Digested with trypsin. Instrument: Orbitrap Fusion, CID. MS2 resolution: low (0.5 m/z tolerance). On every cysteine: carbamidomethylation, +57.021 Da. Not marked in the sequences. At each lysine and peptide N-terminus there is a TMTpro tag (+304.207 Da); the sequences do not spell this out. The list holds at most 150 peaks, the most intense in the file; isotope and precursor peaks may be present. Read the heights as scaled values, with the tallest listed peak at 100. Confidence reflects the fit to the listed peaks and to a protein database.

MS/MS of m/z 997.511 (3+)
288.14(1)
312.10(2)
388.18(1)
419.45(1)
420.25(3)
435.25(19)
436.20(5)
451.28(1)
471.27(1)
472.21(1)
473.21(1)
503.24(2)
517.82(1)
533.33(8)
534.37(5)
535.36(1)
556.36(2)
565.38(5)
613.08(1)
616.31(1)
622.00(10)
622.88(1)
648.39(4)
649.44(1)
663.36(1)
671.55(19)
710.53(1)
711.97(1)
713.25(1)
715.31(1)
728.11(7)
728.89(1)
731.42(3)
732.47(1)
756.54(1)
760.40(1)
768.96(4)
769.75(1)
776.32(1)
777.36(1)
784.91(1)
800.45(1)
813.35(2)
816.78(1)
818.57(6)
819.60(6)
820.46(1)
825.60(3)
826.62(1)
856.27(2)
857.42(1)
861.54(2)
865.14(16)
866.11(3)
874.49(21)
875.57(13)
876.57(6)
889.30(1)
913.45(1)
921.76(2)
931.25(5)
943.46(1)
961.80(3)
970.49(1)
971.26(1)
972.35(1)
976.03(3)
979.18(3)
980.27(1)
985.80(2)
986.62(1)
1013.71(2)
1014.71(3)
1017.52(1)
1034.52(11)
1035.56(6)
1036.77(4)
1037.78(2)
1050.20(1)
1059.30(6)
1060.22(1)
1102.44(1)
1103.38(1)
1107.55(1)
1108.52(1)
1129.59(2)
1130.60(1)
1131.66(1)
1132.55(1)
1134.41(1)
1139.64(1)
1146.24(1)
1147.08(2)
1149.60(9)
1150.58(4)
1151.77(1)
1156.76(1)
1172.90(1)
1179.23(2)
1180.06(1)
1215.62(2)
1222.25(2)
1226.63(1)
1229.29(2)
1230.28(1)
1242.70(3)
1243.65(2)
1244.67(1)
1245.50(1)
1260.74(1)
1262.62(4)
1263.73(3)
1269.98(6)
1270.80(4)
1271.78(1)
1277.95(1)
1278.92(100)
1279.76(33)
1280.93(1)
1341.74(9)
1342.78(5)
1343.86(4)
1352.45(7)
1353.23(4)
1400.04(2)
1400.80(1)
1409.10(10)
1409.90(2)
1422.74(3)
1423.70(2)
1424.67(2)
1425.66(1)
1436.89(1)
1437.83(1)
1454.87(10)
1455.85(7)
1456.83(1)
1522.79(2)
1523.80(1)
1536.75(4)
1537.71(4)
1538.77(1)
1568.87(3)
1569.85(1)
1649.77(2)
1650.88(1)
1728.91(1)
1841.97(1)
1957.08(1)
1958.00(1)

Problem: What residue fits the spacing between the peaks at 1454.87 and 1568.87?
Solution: Gap of 114.00 observed, consistent with residue mass 114.04 for asparagine (N).

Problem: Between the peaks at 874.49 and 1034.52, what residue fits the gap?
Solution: Difference 160.03, in line with cysteine (C) with carbamidomethylation (residue mass 160.03).

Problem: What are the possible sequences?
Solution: DLPTSPVDLVINCLDCPENVFLR
Certainty: confident, 99%

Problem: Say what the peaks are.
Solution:
m/z 420.25: b1
m/z 435.25: y3
m/z 436.20: y3 M+1
m/z 533.33: b2
m/z 622.00: b9(2+)
m/z 648.39: y5
m/z 649.44: y5 M+1
m/z 671.55: b10(2+)
m/z 728.11: b11(2+)
m/z 731.42: b4
m/z 732.47: b4 M+1
m/z 768.96: y12(2+)
m/z 818.57: b5
m/z 825.60: y13(2+)
m/z 865.14: b13(2+)
m/z 874.49: y7
m/z 875.57: y7 M+1
m/z 979.18: b15(2+)
m/z 1014.71: b7
m/z 1034.52: y8
m/z 1035.56: y8 M+1
m/z 1149.60: y9
m/z 1150.58: y9 M+1
m/z 1229.29: b19(2+)
m/z 1242.70: b9
m/z 1243.65: b9 M+1
m/z 1262.62: y10
m/z 1263.73: y10 M+1
m/z 1278.92: b20(2+)
m/z 1341.74: b10
m/z 1342.78: b10 M+1
m/z 1409.10: b22(2+)
m/z 1422.74: y11
m/z 1423.70: y11 M+1
m/z 1454.87: b11
m/z 1455.85: b11 M+1
m/z 1536.75: y12
m/z 1537.71: y12 M+1
m/z 1568.87: b12
m/z 1569.85: b12 M+1

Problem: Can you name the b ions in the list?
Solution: b1, b2, b4, b5, b7, b9, b10, b11, b12, b13, b15, b19, b20 and b22.

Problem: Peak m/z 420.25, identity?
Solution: m/z 420.25 corresponds to b1, i.e. the first residue (D), charge 1+.

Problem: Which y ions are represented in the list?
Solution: y3, y5, y7, y8, y9, y10, y11, y12 and y13.